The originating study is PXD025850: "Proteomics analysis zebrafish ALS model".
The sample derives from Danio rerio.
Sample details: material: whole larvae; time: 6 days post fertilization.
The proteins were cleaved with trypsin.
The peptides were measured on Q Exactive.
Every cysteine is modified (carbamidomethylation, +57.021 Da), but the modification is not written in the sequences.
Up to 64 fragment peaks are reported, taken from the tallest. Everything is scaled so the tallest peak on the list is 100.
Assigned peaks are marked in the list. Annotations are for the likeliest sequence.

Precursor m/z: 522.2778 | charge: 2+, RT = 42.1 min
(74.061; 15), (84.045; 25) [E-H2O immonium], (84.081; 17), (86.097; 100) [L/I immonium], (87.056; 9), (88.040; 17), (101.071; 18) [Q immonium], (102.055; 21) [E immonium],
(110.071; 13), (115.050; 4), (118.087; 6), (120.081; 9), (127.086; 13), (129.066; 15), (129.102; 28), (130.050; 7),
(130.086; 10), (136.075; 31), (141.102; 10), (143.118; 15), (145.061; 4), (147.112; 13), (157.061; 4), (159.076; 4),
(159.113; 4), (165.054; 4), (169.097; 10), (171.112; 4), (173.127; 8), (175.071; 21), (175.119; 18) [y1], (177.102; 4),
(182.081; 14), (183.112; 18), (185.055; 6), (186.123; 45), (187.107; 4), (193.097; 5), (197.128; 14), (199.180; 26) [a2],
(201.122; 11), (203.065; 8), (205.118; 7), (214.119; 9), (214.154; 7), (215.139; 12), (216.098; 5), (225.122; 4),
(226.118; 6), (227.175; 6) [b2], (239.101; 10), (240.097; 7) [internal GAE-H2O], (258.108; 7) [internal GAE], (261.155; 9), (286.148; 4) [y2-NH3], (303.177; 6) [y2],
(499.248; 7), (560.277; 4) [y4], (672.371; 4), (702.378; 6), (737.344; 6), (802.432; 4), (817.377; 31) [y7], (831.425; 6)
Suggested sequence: LLGAEEQQR
How sure: good, 95%
Could also be: nothing close
PTMs: none
Formula: C43H74N14O16
Calculated mass: 1042.5407 Da
Precursor mass error: +0.3 ppm
Share of listed intensity explained: 34%
Bond coverage: 4 of 8
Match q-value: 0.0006
Protein: Integrin alpha 3 protein (itga3b, D7PS99)